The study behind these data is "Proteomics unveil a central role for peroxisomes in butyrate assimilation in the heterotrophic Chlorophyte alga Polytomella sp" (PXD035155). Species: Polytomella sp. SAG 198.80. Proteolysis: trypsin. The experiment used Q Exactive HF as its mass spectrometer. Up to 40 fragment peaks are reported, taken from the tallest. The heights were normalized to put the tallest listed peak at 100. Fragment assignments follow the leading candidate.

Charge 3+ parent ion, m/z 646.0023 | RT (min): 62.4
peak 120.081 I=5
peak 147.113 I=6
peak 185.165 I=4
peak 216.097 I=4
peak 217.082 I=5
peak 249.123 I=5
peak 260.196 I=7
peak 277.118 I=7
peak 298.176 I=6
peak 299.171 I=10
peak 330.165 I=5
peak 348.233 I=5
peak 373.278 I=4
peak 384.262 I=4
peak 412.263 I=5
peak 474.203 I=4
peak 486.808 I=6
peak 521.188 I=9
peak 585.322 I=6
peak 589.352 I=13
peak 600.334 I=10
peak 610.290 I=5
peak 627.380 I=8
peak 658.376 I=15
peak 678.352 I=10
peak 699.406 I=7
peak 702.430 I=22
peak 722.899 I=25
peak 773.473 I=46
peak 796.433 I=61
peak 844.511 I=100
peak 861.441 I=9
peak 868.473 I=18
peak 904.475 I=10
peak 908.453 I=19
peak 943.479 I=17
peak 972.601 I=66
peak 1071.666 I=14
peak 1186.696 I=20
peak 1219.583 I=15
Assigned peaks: 147.11 y1 | 260.20 y2 | 373.28 y3 | 589.35 y5 | 702.43 y6 | 773.47 y7 | 844.51 y8 | 972.60 y9 | 486.81 y9++ | 1071.67 y10 | 1186.70 y11 | 658.38 y12++ | 722.90 y13++ | 796.43 y14++ | 904.48 y16++ | 216.10 b3 | 474.20 b5-H2O | 217.08 internal SE | 249.12 internal EF-CO | 277.12 internal EF | 330.17 internal LTD | 384.26 internal KAAL | 521.19 internal FEED | 120.08 imm F
Sequence: AGSEFEEDVKAALTDILK, 99%
Modified residues: none | Formula: C85H138N20O31 | Monoisotopic mass: 1934.9837 Da | Precursor error: +0.7 ppm | Observed mass: 1934.985 Da | Order not shown by the fragments: A1-G2, T14-D15